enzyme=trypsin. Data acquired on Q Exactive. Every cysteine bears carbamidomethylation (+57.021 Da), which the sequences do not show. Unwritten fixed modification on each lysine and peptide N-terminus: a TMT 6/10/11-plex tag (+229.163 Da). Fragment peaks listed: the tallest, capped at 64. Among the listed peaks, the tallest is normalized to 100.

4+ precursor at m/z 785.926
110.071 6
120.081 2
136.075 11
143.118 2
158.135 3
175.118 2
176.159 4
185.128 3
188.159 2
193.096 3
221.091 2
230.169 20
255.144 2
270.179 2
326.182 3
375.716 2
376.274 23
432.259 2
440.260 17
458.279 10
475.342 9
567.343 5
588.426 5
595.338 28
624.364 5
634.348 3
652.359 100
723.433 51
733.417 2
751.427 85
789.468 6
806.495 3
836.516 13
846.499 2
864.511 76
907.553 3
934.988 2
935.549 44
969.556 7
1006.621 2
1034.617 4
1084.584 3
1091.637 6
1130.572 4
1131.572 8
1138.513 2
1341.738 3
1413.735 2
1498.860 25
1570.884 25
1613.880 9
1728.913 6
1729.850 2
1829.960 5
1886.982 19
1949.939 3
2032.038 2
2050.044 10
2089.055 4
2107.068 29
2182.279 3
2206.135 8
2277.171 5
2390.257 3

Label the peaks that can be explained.
110.071 -> immonium H | 136.075 -> immonium Y | 185.128 -> internal-LA | 193.096 -> internal-GY-CO | 221.091 -> internal-GY | 230.169 -> intact tag | 270.179 -> internal-GVL | 376.274 -> y1 | 458.279 -> b2 | 475.342 -> y2 | 567.343 -> a3 | 588.426 -> y3 | 595.338 -> b3 | 624.364 -> a4 | 634.348 -> b4-H2O | 652.359 -> b4 | 723.433 -> a5 | 733.417 -> b5-H2O | 751.427 -> b5 | 789.468 -> y4-NH3 | 806.495 -> y4 | 836.516 -> a6 | 846.499 -> b6-H2O | 864.511 -> b6 | 907.553 -> a7 | 934.988 -> y12-H2O++ | 935.549 -> b7 | 969.556 -> y5 | 1006.621 -> a8 | 1034.617 -> b8 | 1084.584 -> y6 | 1091.637 -> b9 | 1130.572 -> y16-NH3++ | 1498.860 -> y8 | 1613.880 -> y9 | 1728.913 -> y10 | 1829.960 -> y11 | 1886.982 -> y12 | 2032.038 -> y13-H2O | 2050.044 -> y13 | 2089.055 -> y14-H2O | 2107.068 -> y14 | 2206.135 -> y15 | 2277.171 -> y16 | 2390.257 -> y17

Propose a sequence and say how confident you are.
LDHGVLAVGYGTDDGKDYW[+31.9898]LVK
Assignment confidence: 0.90
Next best: nothing close